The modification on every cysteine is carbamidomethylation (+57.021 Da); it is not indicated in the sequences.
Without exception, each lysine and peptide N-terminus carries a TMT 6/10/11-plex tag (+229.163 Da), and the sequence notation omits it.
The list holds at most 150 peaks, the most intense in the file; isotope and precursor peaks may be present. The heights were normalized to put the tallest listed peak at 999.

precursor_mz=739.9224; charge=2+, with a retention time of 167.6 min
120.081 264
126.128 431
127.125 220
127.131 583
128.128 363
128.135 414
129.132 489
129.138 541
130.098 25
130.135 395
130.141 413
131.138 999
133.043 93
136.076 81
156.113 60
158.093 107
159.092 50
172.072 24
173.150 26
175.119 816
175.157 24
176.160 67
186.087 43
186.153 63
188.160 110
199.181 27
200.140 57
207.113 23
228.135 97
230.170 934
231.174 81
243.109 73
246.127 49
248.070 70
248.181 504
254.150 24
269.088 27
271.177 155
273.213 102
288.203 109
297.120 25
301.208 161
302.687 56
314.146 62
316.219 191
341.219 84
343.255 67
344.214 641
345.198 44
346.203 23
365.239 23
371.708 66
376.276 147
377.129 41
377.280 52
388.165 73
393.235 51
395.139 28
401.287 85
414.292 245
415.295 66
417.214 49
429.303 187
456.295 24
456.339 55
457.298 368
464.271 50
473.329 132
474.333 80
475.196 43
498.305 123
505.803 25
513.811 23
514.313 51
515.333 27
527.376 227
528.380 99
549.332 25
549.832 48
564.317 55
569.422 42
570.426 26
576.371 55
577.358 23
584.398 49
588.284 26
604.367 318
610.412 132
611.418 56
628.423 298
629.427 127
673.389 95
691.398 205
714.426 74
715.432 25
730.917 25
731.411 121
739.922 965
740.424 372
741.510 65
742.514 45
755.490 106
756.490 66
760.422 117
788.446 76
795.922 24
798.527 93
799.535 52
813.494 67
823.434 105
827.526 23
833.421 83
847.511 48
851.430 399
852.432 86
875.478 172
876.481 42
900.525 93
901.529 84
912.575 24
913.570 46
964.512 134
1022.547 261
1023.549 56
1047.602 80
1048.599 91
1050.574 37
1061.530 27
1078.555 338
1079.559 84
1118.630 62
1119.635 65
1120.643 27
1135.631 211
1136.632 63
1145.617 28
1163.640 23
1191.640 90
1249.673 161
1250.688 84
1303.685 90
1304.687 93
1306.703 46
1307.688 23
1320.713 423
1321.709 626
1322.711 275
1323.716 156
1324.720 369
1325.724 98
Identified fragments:
175.119,y1
288.203,y2
401.287,y3
515.333,y4
788.446,y6
875.478,y7
1022.547,y8
1135.631,y9
344.214,b1
457.298,b2
604.367,b3
691.398,b4
851.430,b5
964.512,b6
1078.555,b7
1191.640,b8
158.093,y1-17
271.177,y2-17
498.305,y4-17
673.389,b4-18
833.421,b5-18
1061.530,b7-17
316.219,a1
429.303,a2
576.371,a3
823.434,a5
1163.640,a8
730.917,prec-18^2
731.411,prec-17^2
739.922,prec^2
200.140,internal IN-28
228.135,internal IN
248.070,internal SC
341.219,internal INL
377.129,internal FSC-18
388.165,internal CIN
395.139,internal FSC
475.196,internal SCIN
120.081,F immonium
133.043,C(cam) immonium
230.170,intact tag
126.128,reporter
127.125,reporter
127.131,reporter
128.128,reporter
128.135,reporter
129.132,reporter
129.138,reporter
130.135,reporter
130.141,reporter
131.138,reporter
231.174,intact tag 13C
740.424,prec^2 13C
852.432,b5 13C
876.481,y7 13C
1023.549,y8 13C
1079.559,b7 13C
1136.632,y9 13C
Proposed sequence: NLFSCINLLR, probability 99%
Explained intensity: 63%
Bond coverage: 9 of 9
Further peaks fit a co-eluting peptide: ALITLGNNAAFSVNQAIIR (3+), giving b2 414.292, b3 527.376, b4 628.423, y6 714.426, b5 741.510, b6 798.527, y7 813.494, y8 900.525, b7 912.575, y9 1047.602, y10 1118.630

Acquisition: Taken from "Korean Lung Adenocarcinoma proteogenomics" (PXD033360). Derived from Homo sapiens. The sample: material: lung tissue; clinical group: never-smoker lung adenocarcinoma without EGFR or ALK alteration; extract: tryptic peptides, high-pH reversed-phase fraction, global proteome; fraction: 4. The protease used was trypsin. The fragmentation method was HCD, and the measurements were made on Q Exactive.